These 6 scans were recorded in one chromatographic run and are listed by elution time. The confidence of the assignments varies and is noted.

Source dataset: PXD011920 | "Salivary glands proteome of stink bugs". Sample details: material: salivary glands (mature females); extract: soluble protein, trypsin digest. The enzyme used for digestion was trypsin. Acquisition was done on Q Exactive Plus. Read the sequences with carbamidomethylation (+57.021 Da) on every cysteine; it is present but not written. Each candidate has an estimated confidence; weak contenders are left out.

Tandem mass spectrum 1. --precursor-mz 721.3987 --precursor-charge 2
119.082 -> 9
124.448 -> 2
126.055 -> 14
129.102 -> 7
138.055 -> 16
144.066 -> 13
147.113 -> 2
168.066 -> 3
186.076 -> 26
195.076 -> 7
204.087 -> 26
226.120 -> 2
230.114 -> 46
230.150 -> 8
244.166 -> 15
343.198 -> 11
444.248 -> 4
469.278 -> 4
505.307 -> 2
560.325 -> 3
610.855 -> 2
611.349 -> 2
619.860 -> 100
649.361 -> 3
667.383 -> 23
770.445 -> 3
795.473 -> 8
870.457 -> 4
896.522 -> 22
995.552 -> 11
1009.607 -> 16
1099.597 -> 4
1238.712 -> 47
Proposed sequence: unidentified
Precursor neutral mass: 1440.783 Da

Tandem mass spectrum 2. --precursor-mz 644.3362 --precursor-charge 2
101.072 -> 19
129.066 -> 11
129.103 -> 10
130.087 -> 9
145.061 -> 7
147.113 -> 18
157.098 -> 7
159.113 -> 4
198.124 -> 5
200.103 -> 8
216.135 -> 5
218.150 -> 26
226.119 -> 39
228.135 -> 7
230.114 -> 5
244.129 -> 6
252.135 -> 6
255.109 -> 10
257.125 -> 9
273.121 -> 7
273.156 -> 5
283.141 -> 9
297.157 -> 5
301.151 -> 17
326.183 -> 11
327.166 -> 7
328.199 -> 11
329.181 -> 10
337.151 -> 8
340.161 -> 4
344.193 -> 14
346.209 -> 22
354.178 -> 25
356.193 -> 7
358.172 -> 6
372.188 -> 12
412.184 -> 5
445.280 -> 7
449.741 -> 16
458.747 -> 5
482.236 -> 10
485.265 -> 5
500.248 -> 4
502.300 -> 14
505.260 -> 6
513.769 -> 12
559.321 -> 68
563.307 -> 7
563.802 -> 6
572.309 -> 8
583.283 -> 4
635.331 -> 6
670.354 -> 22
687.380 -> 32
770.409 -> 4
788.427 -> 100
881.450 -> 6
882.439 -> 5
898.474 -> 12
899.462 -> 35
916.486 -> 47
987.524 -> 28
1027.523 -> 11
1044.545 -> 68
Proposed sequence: unassigned
Precursor neutral mass: 1286.658 Da

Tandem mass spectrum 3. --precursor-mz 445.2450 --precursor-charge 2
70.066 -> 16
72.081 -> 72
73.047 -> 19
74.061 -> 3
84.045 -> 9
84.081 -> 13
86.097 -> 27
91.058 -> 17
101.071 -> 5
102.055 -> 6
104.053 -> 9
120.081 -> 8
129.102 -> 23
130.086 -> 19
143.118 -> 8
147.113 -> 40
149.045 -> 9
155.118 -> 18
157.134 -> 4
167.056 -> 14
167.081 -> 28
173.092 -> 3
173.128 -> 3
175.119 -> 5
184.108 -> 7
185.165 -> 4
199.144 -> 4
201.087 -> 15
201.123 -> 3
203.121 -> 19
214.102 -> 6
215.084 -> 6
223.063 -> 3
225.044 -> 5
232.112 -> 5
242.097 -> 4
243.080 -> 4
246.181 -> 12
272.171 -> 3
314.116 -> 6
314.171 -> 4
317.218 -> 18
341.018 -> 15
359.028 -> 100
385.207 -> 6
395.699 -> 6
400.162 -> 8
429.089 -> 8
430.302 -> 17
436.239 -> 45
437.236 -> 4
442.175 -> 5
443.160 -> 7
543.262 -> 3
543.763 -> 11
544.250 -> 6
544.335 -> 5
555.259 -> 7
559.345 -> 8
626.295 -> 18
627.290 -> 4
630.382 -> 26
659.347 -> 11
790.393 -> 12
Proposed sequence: QMAEIAVK
Probability correct: 99%
Could also be: n/a
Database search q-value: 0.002; Precursor neutral mass: 888.475 Da
Peak assignments: 72.081 -> imm(V), 84.045 -> imm(E-H2O), 84.081 -> imm(K-NH3), 86.097 -> imm(L/I), 101.071 -> a(1), 102.055 -> imm(E), 104.053 -> imm(M), 129.102 -> y(1)-H2O, 130.086 -> y(1)-NH3, 147.113 -> y(1), 173.092 -> int. AE-CO, 201.087 -> int. AE, 232.112 -> a(2), 242.097 -> b(2)-H2O, 243.080 -> b(2)-NH3, 246.181 -> y(2), 314.116 -> b(3)-NH3, 314.171 -> int. AEI, 317.218 -> y(3), 385.207 -> int. AEIA, 430.302 -> y(4), 436.239 -> p-H2O²⁺, 442.175 -> b(4)-H2O, 443.160 -> b(4)-NH3, 555.259 -> b(5)-H2O, 559.345 -> y(5), 626.295 -> b(6)-H2O, 630.382 -> y(6)

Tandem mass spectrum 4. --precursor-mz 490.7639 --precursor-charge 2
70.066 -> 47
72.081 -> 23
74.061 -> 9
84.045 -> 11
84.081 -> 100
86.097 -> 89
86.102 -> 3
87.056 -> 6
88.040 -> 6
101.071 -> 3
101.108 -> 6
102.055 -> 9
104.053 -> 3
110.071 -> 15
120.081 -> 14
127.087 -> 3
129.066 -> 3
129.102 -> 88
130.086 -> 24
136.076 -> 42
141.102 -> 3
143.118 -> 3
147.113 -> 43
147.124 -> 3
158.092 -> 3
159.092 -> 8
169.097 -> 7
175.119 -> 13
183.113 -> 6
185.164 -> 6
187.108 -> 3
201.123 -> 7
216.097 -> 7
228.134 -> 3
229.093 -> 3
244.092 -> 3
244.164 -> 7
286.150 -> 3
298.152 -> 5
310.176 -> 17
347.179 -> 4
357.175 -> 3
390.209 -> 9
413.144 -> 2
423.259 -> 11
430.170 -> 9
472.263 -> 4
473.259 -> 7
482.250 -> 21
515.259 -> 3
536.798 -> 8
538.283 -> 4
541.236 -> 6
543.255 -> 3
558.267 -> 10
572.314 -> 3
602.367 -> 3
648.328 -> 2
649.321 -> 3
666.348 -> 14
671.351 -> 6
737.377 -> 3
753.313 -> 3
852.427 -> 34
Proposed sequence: KHEYLYK
Probability correct: 25%
Could also be: ASRDQLYK - 15%; none of these - 60%
More than one peptide fits the precursor and some of the fragments.
Precursor neutral mass: 979.513 Da
Peak assignments for the first candidate: 84.045 -> imm(E-H2O), 84.081 -> imm(K-NH3), 86.097 -> imm(L/I), 101.108 -> a(1), 102.055 -> imm(E), 110.071 -> imm(H), 129.102 -> y(1)-H2O, 130.086 -> y(1)-NH3, 136.076 -> imm(Y), 147.113 -> y(1), 310.176 -> y(2), 423.259 -> y(3), 430.170 -> int. HEY, 482.250 -> p-NH3²⁺, 541.236 -> b(4)-NH3, 543.255 -> int. HEYL, 558.267 -> b(4), 671.351 -> b(5), 852.427 -> y(6)

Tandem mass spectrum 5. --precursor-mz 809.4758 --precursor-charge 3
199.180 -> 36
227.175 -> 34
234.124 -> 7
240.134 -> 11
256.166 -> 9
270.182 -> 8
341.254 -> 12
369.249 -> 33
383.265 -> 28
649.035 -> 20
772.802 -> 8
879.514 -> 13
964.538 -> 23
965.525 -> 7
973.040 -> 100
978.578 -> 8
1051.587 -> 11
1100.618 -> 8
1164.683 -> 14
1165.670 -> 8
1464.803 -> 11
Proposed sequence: IIVGVPAALQNWSVVHIVNQLR
Probability correct: 90%
Could also be: n/a
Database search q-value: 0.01; Precursor neutral mass: 2425.406 Da
Peak assignments: 199.180 -> a(2), 227.175 -> b(2), 240.134 -> int. PAA, 256.166 -> int. VGV, 270.182 -> int. IVG, 369.249 -> int. IVGV, 383.265 -> b(4), 879.514 -> y(7), 973.040 -> y(17)²⁺, 978.578 -> y(8), 1100.618 -> y(20)²⁺, 1164.683 -> y(10), 1464.803 -> y(12)

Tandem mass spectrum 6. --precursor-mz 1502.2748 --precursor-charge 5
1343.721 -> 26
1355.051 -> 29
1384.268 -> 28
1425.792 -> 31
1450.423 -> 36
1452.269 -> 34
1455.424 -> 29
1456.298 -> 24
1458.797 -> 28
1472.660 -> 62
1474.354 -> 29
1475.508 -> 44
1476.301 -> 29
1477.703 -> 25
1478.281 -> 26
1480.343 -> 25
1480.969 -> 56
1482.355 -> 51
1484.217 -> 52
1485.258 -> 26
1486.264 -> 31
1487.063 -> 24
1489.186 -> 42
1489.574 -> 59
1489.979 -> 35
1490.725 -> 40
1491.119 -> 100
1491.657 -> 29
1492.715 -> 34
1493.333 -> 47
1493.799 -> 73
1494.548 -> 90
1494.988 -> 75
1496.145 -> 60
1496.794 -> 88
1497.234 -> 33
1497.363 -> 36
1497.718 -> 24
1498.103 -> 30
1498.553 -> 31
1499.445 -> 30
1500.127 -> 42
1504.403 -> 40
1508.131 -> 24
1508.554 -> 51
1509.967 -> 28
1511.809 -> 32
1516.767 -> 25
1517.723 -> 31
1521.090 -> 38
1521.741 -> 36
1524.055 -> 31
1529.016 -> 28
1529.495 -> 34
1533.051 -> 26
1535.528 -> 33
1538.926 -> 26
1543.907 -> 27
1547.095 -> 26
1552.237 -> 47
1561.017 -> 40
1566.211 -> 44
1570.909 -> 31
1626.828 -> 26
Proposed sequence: none found
Precursor neutral mass: 7506.338 Da